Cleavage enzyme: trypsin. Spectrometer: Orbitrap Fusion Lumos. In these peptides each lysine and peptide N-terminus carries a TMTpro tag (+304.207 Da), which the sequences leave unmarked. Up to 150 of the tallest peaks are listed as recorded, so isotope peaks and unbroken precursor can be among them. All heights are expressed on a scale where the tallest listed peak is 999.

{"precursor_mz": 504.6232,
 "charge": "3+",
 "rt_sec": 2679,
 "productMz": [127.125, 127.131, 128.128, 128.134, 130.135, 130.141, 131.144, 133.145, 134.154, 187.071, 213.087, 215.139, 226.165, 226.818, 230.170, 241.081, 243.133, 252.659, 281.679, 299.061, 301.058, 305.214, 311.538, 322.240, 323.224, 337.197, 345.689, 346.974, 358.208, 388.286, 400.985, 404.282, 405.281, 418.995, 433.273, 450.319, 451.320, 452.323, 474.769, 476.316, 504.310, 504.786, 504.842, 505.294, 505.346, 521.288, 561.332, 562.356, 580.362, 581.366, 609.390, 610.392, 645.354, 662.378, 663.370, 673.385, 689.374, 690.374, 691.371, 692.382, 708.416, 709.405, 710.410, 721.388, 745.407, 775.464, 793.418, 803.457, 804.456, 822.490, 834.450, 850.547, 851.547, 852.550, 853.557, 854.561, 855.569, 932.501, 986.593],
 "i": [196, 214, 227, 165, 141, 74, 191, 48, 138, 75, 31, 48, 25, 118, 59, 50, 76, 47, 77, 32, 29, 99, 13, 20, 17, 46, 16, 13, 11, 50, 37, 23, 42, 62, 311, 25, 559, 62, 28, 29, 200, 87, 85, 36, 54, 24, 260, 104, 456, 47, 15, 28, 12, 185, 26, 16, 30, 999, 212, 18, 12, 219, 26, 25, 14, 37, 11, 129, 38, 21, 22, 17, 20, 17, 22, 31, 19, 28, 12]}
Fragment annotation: 690.374 b4; 451.320 y1; 580.362 y2; 433.273 b1; 561.332 b3; 128.128 reporter ion; 709.405 y3; 127.131 reporter ion; 691.371 b4 iso1; 127.125 reporter ion; 131.144 reporter ion; 662.378 a4; 128.134 reporter ion; 130.135 reporter ion; 134.154 reporter ion; 803.457 b5; 562.356 y2-18; 305.214 whole tag; 281.679 y2-18^2; 243.133 int EL; 187.071 int GE; 130.141 reporter ion; 452.323 y1 iso1; 133.145 reporter ion; 215.139 int EL-28; 581.366 y2 iso1; 405.281 a1; 804.456 b5 iso1; 775.464 a5; 476.316 a2; 932.501 b6; 710.410 y3 iso1; 226.165 y1^2; 822.490 y4
Peptide candidates:
  QAGELQ(+0.98)EK (confident, 99%)
Modifications: deamidation on Q6
Theoretical neutral mass: 1510.8488 Da
Precursor error: -0.7 ppm
Matched intensity: 78%
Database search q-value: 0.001
Neutral mass: 1510.848 Da